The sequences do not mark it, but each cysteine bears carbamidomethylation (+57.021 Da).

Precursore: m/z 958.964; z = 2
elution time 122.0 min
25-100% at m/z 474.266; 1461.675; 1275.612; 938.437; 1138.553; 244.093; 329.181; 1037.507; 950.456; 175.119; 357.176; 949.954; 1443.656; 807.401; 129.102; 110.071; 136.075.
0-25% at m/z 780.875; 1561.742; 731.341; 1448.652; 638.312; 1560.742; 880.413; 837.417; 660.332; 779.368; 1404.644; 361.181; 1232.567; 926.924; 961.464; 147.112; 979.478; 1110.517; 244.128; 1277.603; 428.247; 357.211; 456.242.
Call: AGDIVGEHTVMFADIGER
Match probability: 99%
Formula: C82H129N23O28S | Calculated monoisotopic mass: 1915.9098 Da | Bonds covered: 13 of 17 | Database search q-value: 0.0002 | Neutral mass: 1915.913 Da
Fragment annotation:
ion	m/z
immonium H	110.071
y1	175.119
b3	244.093
a4	329.181
b4	357.176
y3	361.181
a5	428.247
b5	456.242
y4	474.266
y11++	638.312
y6	660.332
y13++	731.341
b8	779.368
y14++	780.875
y7	807.401
y15++	837.417
b9	880.413
y8	938.437
parent-H2O++	949.954
parent-NH3++	950.456
b10-H2O	961.464
b10	979.478
y9	1037.507
b11	1110.517
y10	1138.553
y11	1275.612
y12	1404.644
b14	1443.656
y13	1461.675
y14	1560.742
y14 13C	1561.742

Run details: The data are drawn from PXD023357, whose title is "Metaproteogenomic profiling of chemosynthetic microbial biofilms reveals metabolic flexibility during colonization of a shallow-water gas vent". Experimental condition: organism: microbial mat metagenome (Epsilon- and Gammaproteobacteria); material: filamentous microbial biofilm; setting: shallow-water marine gas vent, about 3 m depth; extract: total protein, Laemmli buffer and urea, in-gel trypsin digest; method: label-free nanoLC-MS/MS, C18, Q Exactive HF, data-dependent acquisition. The proteins underwent trypsin digestion.